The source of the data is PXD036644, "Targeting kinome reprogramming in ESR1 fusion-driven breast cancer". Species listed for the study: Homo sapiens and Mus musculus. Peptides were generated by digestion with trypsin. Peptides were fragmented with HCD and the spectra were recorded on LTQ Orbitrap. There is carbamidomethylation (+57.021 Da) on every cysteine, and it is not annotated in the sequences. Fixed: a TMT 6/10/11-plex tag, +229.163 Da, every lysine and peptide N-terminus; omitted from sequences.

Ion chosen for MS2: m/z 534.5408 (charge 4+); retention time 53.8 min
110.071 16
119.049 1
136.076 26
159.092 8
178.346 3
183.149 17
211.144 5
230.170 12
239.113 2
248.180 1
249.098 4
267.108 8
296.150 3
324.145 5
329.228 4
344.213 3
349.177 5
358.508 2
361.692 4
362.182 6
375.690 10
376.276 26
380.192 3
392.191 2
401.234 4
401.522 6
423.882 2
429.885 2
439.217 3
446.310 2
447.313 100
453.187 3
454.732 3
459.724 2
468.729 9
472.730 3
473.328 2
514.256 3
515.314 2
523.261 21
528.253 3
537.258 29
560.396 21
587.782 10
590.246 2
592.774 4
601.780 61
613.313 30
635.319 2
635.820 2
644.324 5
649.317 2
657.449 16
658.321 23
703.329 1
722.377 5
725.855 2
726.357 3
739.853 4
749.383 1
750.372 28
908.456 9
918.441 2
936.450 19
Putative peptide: NGPDHWHELYPIAK
ID confidence: confident, 99%
Mods: only the fixed ones | Formula: C94[13C]8H149N23[15N]2O25 | Calculated mass: 2134.1366 Da | Precursor error: -1.2 ppm | Bond coverage: 12 of 13 | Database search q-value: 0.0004 | Protein match: Carbonic anhydrase 3 (Ca3, P16015) | Order taken from the database: P3-D4
Peak labels: 110.07 = immonium H, 136.08 = immonium Y, 159.09 = immonium W, 183.15 = PI-CO internal, 211.14 = PI internal, 230.17 = whole tag, 239.11 = HE-CO internal, 249.10 = HE-H2O internal, 267.11 = HE internal, 296.15 = HW-CO internal, 324.15 = HW internal, 329.23 = y4++, 344.21 = b1+, 358.51 = b7+++, 362.18 = HEL-H2O internal, 375.69 = b5++, 376.28 = y1+, 380.19 = HEL internal, 401.23 = b2+, 401.52 = b8+++, 439.22 = b9+++, 447.31 = y2+, 453.19 = WHE internal, 459.72 = b6-H2O++, 468.73 = b6++, 528.25 = b7-H2O++, 537.26 = b7++, 560.40 = y3+, 590.25 = HWHE internal, 592.77 = b8-H2O++, 601.78 = b8++, 613.31 = b4+, 649.32 = b9-H2O++, 657.45 = y4+, 658.32 = b9++, 722.38 = a5+, 739.85 = b10++, 750.37 = b5+, 908.46 = a6+, 918.44 = b6-H2O+, 936.45 = b6+